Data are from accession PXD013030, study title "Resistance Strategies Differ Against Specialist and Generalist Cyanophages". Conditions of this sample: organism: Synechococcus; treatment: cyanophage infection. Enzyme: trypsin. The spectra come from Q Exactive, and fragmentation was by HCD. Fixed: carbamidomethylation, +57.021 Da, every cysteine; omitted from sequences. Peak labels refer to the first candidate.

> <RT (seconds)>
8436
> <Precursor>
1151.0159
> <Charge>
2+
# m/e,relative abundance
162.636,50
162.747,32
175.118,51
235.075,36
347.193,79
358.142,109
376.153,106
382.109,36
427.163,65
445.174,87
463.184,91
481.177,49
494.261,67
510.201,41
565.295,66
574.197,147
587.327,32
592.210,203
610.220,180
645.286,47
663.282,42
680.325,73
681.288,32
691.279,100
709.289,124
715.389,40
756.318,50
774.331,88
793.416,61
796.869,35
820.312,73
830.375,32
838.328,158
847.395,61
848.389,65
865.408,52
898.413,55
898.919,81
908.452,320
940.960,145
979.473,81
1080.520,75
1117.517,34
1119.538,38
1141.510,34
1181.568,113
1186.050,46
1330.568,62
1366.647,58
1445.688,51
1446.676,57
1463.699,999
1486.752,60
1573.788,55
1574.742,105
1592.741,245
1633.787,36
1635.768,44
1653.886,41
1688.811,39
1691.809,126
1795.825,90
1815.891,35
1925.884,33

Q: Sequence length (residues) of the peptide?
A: 21 residues in total.

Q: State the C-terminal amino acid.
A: Lysine, symbol K.

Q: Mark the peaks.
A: {"347.193": "y3 +AEK", "494.261": "y4 +F", "565.295": "y5 +A", "680.325": "y6 +D", "979.473": "y9 +GEL", "1080.520": "y10 +T", "1181.568": "y11 +T", "1366.647": "y13 +GQ", "1463.699": "y14 +P", "1592.741": "y15 +E", "796.869": "y15++", "1691.809": "y16 +V", "1925.884": "y18 +SM(+15.99)", "376.153": "b3 +EVM(+15.99)", "463.184": "b4 +S", "610.220": "b5 +M(+15.99)", "709.289": "b6 +V", "838.328": "b7 +E", "1445.688": "y14-H2O", "1446.676": "y14-NH3", "1574.742": "y15-H2O", "358.142": "b3-H2O", "445.174": "b4-H2O", "592.210": "b5-H2O", "645.286": "b6-CH4SO", "691.279": "b6-H2O", "774.331": "b7-CH4SO", "235.075": "internal-M(+15.99)S", "382.109": "internal-M(+15.99)SM(+15.99)", "481.177": "internal-VM(+15.99)SM(+15.99)"}

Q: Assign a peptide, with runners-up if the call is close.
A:
  EVM(+15.99)SM(+15.99)VEPGQTTGELDAFAEK	99%

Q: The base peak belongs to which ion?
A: The peak at m/z 1463.699 is y14: the last 14 residues (PGQTTGELDAFAEK), charge 1+.

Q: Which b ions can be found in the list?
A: b3, b4, b5, b6 and b7.

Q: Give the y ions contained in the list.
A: y3, y4, y5, y6, y9, y10, y11, y13, y14, y15, y16 and y18.

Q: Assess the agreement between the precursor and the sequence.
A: Taking 1151.0167 as the calculated m/z, the error equals -0.7 ppm.